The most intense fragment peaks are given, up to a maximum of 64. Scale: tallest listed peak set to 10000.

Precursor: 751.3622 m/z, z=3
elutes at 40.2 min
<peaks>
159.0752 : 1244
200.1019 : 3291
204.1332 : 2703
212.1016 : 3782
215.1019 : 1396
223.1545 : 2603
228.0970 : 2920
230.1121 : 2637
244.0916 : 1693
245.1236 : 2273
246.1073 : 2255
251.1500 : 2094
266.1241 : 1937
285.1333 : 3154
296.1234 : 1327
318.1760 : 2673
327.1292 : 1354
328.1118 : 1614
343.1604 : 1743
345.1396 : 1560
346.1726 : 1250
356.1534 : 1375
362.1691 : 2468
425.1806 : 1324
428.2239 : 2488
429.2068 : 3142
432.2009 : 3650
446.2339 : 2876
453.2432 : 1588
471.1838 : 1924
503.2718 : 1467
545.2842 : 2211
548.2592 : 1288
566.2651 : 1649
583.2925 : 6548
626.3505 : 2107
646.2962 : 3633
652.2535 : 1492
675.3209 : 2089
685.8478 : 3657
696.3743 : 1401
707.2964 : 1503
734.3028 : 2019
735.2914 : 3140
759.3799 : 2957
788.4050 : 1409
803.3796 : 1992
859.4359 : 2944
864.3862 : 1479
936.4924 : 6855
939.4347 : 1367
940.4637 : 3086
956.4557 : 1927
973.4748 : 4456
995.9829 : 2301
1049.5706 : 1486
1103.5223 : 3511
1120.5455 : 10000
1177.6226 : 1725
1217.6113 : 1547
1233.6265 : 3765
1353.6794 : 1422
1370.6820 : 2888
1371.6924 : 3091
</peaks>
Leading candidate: SGTQDVFFHIFNYLHQNGK
How sure: 0.99
Modified residues: none | Chemical formula: C104H146N28O29 | Calculated monoisotopic mass: 2251.0811 Da | Explained intensity: 67% | Residues the ladder does not order: S1-T3, Q4-F7, G18-K19
Peak labels: internal GT = 159.08; y2 = 204.13; internal TQ-H2O = 212.10; internal DV = 215.10; internal HI-CO = 223.15; b3-H2O = 228.10; internal TQ = 230.11; internal QD = 244.09; b3 = 246.11; internal HI = 251.15; internal HQ = 266.12; internal FH = 285.13; y3 = 318.18; internal TQD-H2O = 327.13; internal QDV = 343.16; internal TQD = 345.14; b4-H2O = 356.15; internal DVF = 362.17; internal FNY = 425.18; y4-H2O = 428.22; y4-NH3 = 429.21; internal FFH = 432.20; y4 = 446.23; b5-H2O = 471.18; internal FFHI = 545.28; y5-NH3 = 566.27; y5 = 583.29; y11^2 = 685.85; y6 = 696.37; y12^2 = 759.38; y7 = 859.44; b8-H2O = 864.39; y8-NH3 = 956.46; y8 = 973.47; y9-NH3 = 1103.52; y9 = 1120.55; y10 = 1233.63; y11 = 1370.68; y11 iso1 = 1371.69

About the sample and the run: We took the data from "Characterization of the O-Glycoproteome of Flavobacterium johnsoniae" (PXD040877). The sample originates from Flavobacterium johnsoniae UW101. Recorded for this sample: strain: UW101; material: soluble fraction; extract: SDS-PAGE gel bands, trypsin digest. Protein digestion was performed with trypsin. Measured on Orbitrap Fusion Lumos.